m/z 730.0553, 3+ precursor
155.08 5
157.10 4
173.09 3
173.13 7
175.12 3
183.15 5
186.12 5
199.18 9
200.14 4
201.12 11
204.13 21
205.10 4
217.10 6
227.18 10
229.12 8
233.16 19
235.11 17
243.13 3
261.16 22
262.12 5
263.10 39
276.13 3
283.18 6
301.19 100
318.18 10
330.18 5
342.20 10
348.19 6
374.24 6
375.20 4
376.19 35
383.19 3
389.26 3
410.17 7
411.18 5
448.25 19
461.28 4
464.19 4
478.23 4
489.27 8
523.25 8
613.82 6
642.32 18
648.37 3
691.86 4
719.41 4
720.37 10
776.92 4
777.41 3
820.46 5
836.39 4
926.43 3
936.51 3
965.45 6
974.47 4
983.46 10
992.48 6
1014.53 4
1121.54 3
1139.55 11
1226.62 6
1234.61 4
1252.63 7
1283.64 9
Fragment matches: 204.13 -> y2, 301.19 -> y3, 448.25 -> y4, 648.37 -> y6, 719.41 -> y7, 820.46 -> y8, 1014.53 -> y10, 1226.62 -> y12, 613.82 -> y12^2, 1283.64 -> y13, 642.32 -> y13^2, 691.86 -> y14^2, 720.37 -> y15^2, 263.10 -> b2, 376.19 -> b3, 489.27 -> b4, 186.12 -> y2-H2O, 283.18 -> y3-H2O, 235.11 -> a2, 348.19 -> a3, 461.28 -> a4, 155.08 -> internal GP, 157.10 -> internal GV, 173.09 -> internal TA, 173.13 -> internal SI-CO, 199.18 -> internal IL-CO, 201.12 -> internal SI, 227.18 -> internal IL, 229.12 -> internal DI, 233.16 -> internal LF-CO, 261.16 -> internal LF, 318.18 -> internal FLG, 342.20 -> internal DIL, 374.24 -> internal ILF
Assignment: FDILFLGVGPDGHTASIFPGK - 0.99
PTMs: none; Molecular formula: C104H154N24O28; Matched intensity: 75%; Backbone bonds with an ion: 14 of 20; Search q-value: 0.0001; Neutral mass: 2187.144 Da

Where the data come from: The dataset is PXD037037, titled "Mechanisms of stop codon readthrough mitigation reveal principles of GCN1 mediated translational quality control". The study's record names Caenorhabditis elegans and Homo sapiens. The proteins underwent trypsin digestion. Instrument: Q Exactive HF (fragmentation by HCD).